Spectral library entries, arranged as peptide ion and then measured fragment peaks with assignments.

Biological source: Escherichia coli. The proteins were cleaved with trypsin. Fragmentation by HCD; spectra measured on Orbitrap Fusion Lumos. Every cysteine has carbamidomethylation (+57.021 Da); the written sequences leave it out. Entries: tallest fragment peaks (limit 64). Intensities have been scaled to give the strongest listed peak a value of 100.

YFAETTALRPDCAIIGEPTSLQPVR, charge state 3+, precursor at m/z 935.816
175.119 5 y1
178.286 22
178.291 9
247.112 3
283.145 19 a2
311.140 11 b2
371.241 17 y3
382.177 7 b3
449.263 27 y8(2+)
499.302 4 y4
511.220 6 b4
598.837 7 y11(2+)
699.418 6 y6
713.340 5
748.849 22 b13(2+)
784.353 4 b7
791.393 4
796.386 4 b14-18(2+)
800.466 4 y7
805.390 40 b14(2+)
818.460 5
834.447 6
847.932 5
861.932 27 b15(2+)
876.955 9 y16(2+)
881.436 4 b16-18(2+)
885.914 4
890.447 13 b16(2+)
895.113 5
897.518 100 y8
899.763 6
905.437 4
905.769 13
926.923 4
929.138 6
929.809 9 precursor-18(3+)
954.964 33 b17(2+)
955.008 8 y17(2+)
1011.547 17 y18(2+)
1026.561 16 y9
1047.066 11 y19(2+)
1053.540 22 b9
1065.572 3 y10-18
1083.583 82 y10
1097.589 16 y20(2+)
1099.559 4
1148.114 24 y21(2+)
1154.073 5 b21(2+)
1169.027 3
1186.560 4
1196.666 34 y11
1203.630 3 y22-18(2+)
1212.635 15 y22(2+)
1218.103 9 b22(2+)
1243.564 7
1248.154 56 y23(2+)
1299.639 4
1316.166 4 b24(2+)
1322.196 4
1428.636 4
1496.691 12 b13
1609.773 17 b14
1722.854 6 b15
1908.925 12 b17
P(correct): 99%

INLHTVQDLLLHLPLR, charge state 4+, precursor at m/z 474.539
175.119 4 y1
178.286 15
178.291 3
183.113 2 int. TV-18
200.140 7 a2
201.124 3 int. TV
211.108 3 b2-17
228.135 10 b2
229.119 2 int. DL
247.087 3
251.151 6 int. LH
290.167 3 b5(2+)
318.204 13 y5(2+)
325.704 7
364.235 2 int. LLH
374.746 8 y6(2+)
385.257 26 y3
406.920 2
411.212 3
431.288 10 y7(2+)
461.245 5 b8(2+)
465.779 2
466.027 3
466.602 3 b12(3+)
466.939 3 b12(3+) 13C
470.035 13 precursor-18(4+)
470.283 21 precursor-17(4+)
470.533 18 precursor-17(4+) 13C
487.830 8 y8(2+)
498.341 17 y4
512.973 5
513.307 6
517.786 2 b9(2+)
518.977 17 y13(3+)
545.344 18 y9(2+)
550.668 8
556.671 30 y14(3+)
560.000 6
565.310 2
579.327 3 b5
581.270 2
583.007 3
583.337 5
588.683 10
589.013 18
594.686 100 y15(3+)
598.342 9
600.368 4 y10-18(2+)
600.863 7 y10-17(2+)
609.373 16 y10(2+)
635.400 20 y5
658.908 5 y11(2+)
678.394 3 b6
693.369 2
699.401 3 b12(2+)
709.431 13 y12(2+)
748.485 9 y6
769.459 2
777.961 9 y13(2+)
808.397 5
861.569 4 y7
921.481 7 b8
1034.566 4 b9
1147.649 3 b10
P(correct): 99%